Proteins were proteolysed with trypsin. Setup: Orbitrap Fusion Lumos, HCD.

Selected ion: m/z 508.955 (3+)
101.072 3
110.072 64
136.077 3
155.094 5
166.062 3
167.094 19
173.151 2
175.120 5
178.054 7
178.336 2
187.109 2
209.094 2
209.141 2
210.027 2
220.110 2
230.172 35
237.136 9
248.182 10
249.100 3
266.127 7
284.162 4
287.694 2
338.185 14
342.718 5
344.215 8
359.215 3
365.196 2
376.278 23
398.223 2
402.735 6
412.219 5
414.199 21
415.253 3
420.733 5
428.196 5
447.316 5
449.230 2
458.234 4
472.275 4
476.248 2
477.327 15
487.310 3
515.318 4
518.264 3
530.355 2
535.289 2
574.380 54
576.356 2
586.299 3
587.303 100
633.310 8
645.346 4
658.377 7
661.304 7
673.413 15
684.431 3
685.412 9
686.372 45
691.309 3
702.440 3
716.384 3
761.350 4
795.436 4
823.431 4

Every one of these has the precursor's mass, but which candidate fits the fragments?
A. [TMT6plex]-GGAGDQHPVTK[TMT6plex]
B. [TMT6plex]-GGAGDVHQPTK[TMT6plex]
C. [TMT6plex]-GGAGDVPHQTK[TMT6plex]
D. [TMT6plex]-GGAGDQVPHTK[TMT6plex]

Candidate B, [TMT6plex]-GGAGDVHQPTK[TMT6plex].

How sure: high
Explained peaks: b5 587.303, imm(H) 110.072, y3 574.380, b6 686.372, cleaved tag 230.172, y1 376.278, y2 477.327, y4-NH3 685.412, int. VH 237.136, b2 344.215, int. HQ 266.127, a6 658.377, b7²⁺ 412.219, y4-H2O²⁺ 342.718, a7 795.436, b7 823.431, b4 472.275, y4-H2O 684.431, imm(Q) 101.072, y4 702.440, b3 415.253, int. VHQ 365.196, b8²⁺ 476.248, y3²⁺ 287.694, int. VH-CO 209.141